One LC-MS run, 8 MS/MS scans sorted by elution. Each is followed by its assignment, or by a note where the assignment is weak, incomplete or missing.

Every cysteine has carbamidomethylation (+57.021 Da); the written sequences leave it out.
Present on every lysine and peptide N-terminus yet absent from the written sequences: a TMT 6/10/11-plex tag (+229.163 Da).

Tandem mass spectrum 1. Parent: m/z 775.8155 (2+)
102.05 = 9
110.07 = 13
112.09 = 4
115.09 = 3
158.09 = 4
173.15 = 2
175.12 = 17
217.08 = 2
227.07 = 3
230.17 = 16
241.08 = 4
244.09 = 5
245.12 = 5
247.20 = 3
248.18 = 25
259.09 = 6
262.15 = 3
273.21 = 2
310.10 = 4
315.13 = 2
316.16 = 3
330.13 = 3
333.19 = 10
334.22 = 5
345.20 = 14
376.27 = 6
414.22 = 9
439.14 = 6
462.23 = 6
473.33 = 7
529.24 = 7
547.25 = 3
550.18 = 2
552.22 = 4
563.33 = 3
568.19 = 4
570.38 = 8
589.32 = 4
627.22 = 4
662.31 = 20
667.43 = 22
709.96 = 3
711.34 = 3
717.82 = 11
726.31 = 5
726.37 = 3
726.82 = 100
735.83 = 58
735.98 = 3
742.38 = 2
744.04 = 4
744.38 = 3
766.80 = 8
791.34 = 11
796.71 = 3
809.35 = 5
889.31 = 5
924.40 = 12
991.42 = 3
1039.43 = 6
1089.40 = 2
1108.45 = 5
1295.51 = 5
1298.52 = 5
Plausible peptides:
  DS(+79.97)DFDAEEASR - high, 99%
Formula: C57[13C]4H93N15[15N]O29P | Error: +1.8 ppm | Peptide ends: one end was not made by the enzyme
Fragment assignments: 102.05 imm. E; 112.09 imm. R-NH3; 158.09 y_1-NH3+; 175.12 y_1+; 230.17 tag ion; 241.08 EE-H2O internal; 245.12 y_2-NH3+; 259.09 EE internal; 262.15 y_2+; 316.16 y_3-NH3+; 330.13 AEE internal; 333.19 y_3+; 345.20 b_1+; 414.22 b_2-H3PO4+; 462.23 y_4+; 529.24 b_3-H3PO4+; 627.22 b_3+; 662.31 y_6+; 726.82 p-H3PO4++; 766.80 p-H2O++; 791.34 b_5-H3PO4+; 889.31 b_5+; 924.40 y_8+; 991.42 b_7-H3PO4+; 1039.43 y_9+; 1089.40 b_7+; 1108.45 y_10-H3PO4+

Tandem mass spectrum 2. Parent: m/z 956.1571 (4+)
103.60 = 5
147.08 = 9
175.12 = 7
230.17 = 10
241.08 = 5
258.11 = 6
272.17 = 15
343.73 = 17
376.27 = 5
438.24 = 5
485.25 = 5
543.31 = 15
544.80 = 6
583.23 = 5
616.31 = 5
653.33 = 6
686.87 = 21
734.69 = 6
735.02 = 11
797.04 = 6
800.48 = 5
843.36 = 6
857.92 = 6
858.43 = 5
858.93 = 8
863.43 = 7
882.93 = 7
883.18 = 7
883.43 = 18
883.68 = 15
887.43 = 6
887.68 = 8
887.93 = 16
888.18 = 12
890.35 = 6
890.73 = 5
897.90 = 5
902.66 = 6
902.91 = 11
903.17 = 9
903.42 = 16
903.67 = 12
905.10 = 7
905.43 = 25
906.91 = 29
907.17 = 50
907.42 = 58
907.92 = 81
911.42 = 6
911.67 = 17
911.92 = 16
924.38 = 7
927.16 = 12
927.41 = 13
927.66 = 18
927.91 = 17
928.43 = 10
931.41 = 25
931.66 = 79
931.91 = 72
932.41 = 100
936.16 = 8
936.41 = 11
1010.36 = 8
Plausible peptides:
  AS(+79.97)DNEDS(+79.97)PVEADEDEEGRN(+0.98)ASEERPQAAGK - low, 60%
  AS(+79.97)DNEDS(+79.97)PVEADEDEEGRNASEERPQAAGK at M+1 - very low, 20%
  something else - very low, 20%
Fragment assignments for the first candidate: 230.17 tag ion; 376.27 y_1+; 485.25 b_3-H3PO4+; 543.31 y_8++; 583.23 b_3+; 686.87 y_11++; 735.02 y_18+++; 797.04 y_20+++; 800.48 y_6+; 843.36 b_6-H3PO4+; 905.43 y_23+++; 931.66 p-H3PO4++++; 931.91 p-H3PO4++++ 13C; 1010.36 b_7-H3PO4+

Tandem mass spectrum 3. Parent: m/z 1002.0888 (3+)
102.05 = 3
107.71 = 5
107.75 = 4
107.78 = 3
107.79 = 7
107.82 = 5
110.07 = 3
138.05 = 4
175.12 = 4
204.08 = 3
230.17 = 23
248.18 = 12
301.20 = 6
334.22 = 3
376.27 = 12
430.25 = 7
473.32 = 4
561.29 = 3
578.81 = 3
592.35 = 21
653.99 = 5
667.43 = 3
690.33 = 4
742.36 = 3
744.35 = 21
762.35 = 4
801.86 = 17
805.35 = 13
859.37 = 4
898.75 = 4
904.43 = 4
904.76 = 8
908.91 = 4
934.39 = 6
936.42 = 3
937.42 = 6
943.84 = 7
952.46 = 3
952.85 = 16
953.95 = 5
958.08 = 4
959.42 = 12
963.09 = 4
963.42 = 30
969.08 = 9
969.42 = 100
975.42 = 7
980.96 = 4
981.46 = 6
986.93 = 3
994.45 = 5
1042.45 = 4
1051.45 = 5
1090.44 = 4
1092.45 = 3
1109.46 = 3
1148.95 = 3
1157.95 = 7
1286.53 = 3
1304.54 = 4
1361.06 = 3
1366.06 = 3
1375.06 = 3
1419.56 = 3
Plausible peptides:
  AEMEDESS(+79.97)VDDSYRENMDSEK - low, 55%
  AEMEDES(+79.97)SVDDSYRENMDSEK - low, 40%
Fragment assignments for the first candidate: 102.05 imm. E; 230.17 tag ion; 301.20 b_1+; 376.27 y_1+; 430.25 b_2+; 561.29 b_3+; 592.35 y_3+; 690.33 b_4+; 744.35 y_10++; 801.86 y_11++; 805.35 b_5+; 859.37 y_12++; 908.91 y_13++; 934.39 b_6+; 952.46 y_6+; 969.42 p-H3PO4+++; 986.93 y_15-H3PO4++; 1051.45 y_16-H3PO4++; 1090.44 b_8-H3PO4+; 1148.95 y_17-H2O++; 1157.95 y_17++; 1304.54 b_10-H3PO4+; 1419.56 b_11-H3PO4+

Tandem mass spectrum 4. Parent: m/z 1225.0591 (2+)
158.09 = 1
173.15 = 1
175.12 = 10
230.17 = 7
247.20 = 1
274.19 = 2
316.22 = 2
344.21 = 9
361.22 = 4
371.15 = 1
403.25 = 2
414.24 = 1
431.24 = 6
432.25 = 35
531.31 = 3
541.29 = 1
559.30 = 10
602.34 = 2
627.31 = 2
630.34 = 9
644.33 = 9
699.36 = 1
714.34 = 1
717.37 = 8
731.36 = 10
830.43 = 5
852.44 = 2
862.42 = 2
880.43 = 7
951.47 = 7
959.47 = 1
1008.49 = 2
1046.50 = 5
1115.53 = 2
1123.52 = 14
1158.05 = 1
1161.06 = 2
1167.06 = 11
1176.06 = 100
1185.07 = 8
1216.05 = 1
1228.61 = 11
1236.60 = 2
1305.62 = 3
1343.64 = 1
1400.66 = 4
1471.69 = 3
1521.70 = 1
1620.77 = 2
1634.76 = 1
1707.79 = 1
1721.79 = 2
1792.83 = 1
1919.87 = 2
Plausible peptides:
  NSQASYAGDLS(+79.97)SEVSPDASVR - high, 98%
Formula: C95[13C]4H159N27[15N]O42P | Error: +1.1 ppm | Peptide ends: one end was not made by the enzyme
Fragment assignments: 158.09 y_1-NH3+; 175.12 y_1+; 230.17 tag ion; 274.19 y_2+; 316.22 a_1+; 344.21 b_1+; 361.22 y_3+; 371.15 SPDA internal; 403.25 a_2+; 414.24 y_4-H2O+; 431.24 b_2+; 432.25 y_4+; 531.31 a_3+; 541.29 b_3-H2O+; 559.30 b_3+; 602.34 a_4+; 627.31 y_6-NH3+; 630.34 b_4+; 644.33 y_6+; 699.36 b_5-H2O+; 714.34 y_7-NH3+; 717.37 b_5+; 731.36 y_7+; 830.43 y_8+; 852.44 a_6+; 862.42 b_6-H2O+; 880.43 b_6+; 951.47 b_7+; 959.47 y_9+; 1008.49 b_8+; 1046.50 y_10+; 1115.53 y_11-H3PO4+; 1123.52 b_9+; 1176.06 p-H3PO4++; 1216.05 p-H2O++; 1228.61 y_12-H3PO4+; 1236.60 b_10+; 1305.62 b_11-H3PO4+; 1343.64 y_13-H3PO4+; 1400.66 y_14-H3PO4+; 1471.69 y_15-H3PO4+; 1521.70 b_13-H3PO4+; 1620.77 b_14-H3PO4+; 1634.76 y_16-H3PO4+; 1707.79 b_15-H3PO4+; 1721.79 y_17-H3PO4+; 1792.83 y_18-H3PO4+; 1919.87 b_17-H3PO4+

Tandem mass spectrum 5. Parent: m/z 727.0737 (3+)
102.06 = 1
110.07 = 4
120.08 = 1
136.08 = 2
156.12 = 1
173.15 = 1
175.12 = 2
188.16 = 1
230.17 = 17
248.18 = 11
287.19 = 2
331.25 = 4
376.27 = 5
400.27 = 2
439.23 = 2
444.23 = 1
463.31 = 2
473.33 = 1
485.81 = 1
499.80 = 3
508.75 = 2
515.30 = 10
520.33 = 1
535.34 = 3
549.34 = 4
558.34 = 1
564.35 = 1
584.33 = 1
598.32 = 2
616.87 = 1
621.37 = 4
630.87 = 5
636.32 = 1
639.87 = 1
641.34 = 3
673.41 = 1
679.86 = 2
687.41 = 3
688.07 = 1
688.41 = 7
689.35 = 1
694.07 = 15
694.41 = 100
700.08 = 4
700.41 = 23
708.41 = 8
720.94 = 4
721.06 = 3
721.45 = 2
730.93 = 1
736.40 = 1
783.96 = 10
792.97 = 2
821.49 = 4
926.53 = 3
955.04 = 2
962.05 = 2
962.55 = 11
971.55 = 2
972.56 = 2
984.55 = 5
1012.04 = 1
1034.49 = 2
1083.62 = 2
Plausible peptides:
  GLN(+0.98)GS(+79.97)KVYISGTSK - fairly high, 90%
Formula: C85[13C]12H163N19[15N]3O31P | Error: +4.0 ppm
Fragment assignments: 136.08 imm. Y; 230.17 tag ion; 287.19 b_1+; 376.27 y_1+; 400.27 b_2+; 463.31 y_2+; 499.80 b_6-H3PO4++; 515.30 b_3+; 549.34 b_7-H3PO4++; 564.35 y_3+; 598.32 b_7++; 621.37 y_4+; 630.87 b_8-H3PO4++; 641.34 b_5-H3PO4+; 679.86 b_8++; 687.41 b_9-H3PO4++; 694.41 p-H3PO4+++; 708.41 y_5+; 720.94 y_9++; 721.06 p-H2O+++; 730.93 b_10-H3PO4++; 736.40 b_9++; 783.96 y_11-H3PO4++; 821.49 y_6+; 984.55 y_7+; 1083.62 y_8+

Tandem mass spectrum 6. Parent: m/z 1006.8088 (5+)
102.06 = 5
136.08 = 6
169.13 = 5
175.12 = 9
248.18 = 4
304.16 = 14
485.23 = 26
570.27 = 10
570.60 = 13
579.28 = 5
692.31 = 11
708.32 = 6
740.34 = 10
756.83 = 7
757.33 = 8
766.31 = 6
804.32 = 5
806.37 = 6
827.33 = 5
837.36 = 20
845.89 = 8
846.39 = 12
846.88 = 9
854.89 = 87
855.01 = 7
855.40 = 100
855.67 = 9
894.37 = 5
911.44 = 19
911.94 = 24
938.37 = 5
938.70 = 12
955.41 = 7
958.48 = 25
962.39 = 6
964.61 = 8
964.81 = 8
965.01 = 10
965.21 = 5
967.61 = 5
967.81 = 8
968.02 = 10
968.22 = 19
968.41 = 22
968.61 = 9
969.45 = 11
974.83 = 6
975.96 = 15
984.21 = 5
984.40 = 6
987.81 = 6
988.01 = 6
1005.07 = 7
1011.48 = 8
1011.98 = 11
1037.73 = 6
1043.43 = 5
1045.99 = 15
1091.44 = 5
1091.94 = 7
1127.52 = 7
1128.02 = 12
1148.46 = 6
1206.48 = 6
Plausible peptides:
  AM(+15.99)MEEPLENDHEDHEENNS(+79.97)TYS(+79.97)AELPVEGIEDHRNEEER at M+1 - low, 50%
  AM(+15.99)MEEPLENDHEDHEENNST(+79.97)YS(+79.97)AELPVEGIEDHRNEEER at M+1 - very low, 30%
  something else - very low, 20%
Fragment assignments for the first candidate: 102.06 imm. E; 136.08 imm. Y; 175.12 y_1+; 304.16 y_2+; 485.23 y_7++; 570.27 y_14+++; 570.60 y_14+++ 13C; 579.28 b_3+; 692.31 y_11++; 708.32 b_4+; 756.83 y_12++; 757.33 y_12++ 13C; 806.37 y_13++; 837.36 b_5+; 845.89 y_14-H2O++; 846.39 y_14-H2O++ 13C; 854.89 y_14++; 855.40 y_14++ 13C; 911.44 y_15++; 911.94 y_15++ 13C; 969.45 y_7+; 975.96 y_16++; 1011.48 y_17++; 1011.98 y_17++ 13C; 1045.99 y_18-H3PO4++; 1091.44 b_16++; 1091.94 b_16++ 13C; 1127.52 y_19-H3PO4++; 1128.02 y_19-H3PO4++ 13C; 1148.46 b_17++

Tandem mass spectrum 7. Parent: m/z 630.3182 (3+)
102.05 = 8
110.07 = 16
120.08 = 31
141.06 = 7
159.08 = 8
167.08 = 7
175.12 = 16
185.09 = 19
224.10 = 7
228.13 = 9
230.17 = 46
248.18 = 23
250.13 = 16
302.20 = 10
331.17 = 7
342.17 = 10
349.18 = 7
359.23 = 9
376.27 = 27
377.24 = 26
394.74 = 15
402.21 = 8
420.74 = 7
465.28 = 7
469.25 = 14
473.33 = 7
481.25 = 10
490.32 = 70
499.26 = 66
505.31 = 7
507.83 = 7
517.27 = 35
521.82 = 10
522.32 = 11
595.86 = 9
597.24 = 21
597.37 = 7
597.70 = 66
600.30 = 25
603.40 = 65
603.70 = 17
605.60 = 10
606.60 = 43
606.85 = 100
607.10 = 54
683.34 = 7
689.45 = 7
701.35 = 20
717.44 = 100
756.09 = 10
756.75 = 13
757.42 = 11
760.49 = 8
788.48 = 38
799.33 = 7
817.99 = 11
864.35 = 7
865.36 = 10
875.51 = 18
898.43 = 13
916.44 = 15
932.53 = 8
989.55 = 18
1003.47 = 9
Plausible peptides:
  FLLNASGGTTTPASS(+79.97)R - medium, 65%
  FLLNASGGTTTPAS(+79.97)SR - very low, 35%
Fragment assignments for the first candidate: 120.08 imm. F; 141.06 AS-H2O internal; 159.08 AS internal; 175.12 y_1+; 228.13 LN internal; 230.17 tag ion; 250.13 y_5-H3PO4++; 331.17 y_3-H3PO4+; 377.24 b_1+; 402.21 y_4-H3PO4+; 490.32 b_2+; 499.26 y_5-H3PO4+; 597.24 y_5+; 600.30 y_6-H3PO4+; 603.40 b_3+; 689.45 a_4+; 701.35 y_7-H3PO4+; 717.44 b_4+; 760.49 a_5+; 788.48 b_5+; 799.33 y_7+; 875.51 b_6+; 916.44 y_10-H3PO4+; 932.53 b_7+; 989.55 b_8+; 1003.47 y_11-H3PO4+

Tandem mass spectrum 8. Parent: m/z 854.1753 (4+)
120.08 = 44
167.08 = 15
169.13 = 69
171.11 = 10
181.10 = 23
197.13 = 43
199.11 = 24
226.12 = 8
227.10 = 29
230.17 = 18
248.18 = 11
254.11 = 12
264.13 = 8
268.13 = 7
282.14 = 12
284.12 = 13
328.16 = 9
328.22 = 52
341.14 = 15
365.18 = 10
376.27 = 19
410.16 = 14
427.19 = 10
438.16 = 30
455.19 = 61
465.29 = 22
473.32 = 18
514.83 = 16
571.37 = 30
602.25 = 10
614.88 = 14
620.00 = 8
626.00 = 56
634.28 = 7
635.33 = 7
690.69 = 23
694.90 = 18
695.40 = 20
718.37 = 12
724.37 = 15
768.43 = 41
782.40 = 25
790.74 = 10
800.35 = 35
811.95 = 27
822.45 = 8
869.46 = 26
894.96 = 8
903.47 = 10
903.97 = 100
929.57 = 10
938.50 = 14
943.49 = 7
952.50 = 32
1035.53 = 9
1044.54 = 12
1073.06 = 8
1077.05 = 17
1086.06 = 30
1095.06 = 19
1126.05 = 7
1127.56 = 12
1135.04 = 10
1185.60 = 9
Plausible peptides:
  NIKDVLSCFSDS(+79.97)PPSTPTFPEGGNPVL - high, 98%
Formula: C143[13C]8H236N33[15N]2O50PS | Error: +1.6 ppm | Peptide ends: one end was not made by the enzyme
Fragment assignments: 120.08 imm. F; 230.17 tag ion; 264.13 PPS-H2O internal; 282.14 PPS internal; 284.12 PEG internal; 328.22 y_3+; 341.14 PEGG internal; 455.19 PEGGN internal; 465.29 b_4++; 514.83 b_5++; 571.37 b_6++; 614.88 b_7++; 694.90 b_8++; 695.40 b_8++ 13C; 768.43 b_9++; 782.40 y_8+; 811.95 b_10++; 869.46 b_11++; 903.97 b_12-H3PO4++; 929.57 b_4+; 952.50 b_13-H3PO4++; 1044.54 b_15-H3PO4++; 1095.06 b_16-H3PO4++; 1127.56 y_11+; 1135.04 b_16-H2O++

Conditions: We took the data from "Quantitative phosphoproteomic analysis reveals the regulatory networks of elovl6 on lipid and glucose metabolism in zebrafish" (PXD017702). Source organism: Danio rerio. Protease: trypsin. Fragmentation by HCD; spectra measured on Q Exactive Plus.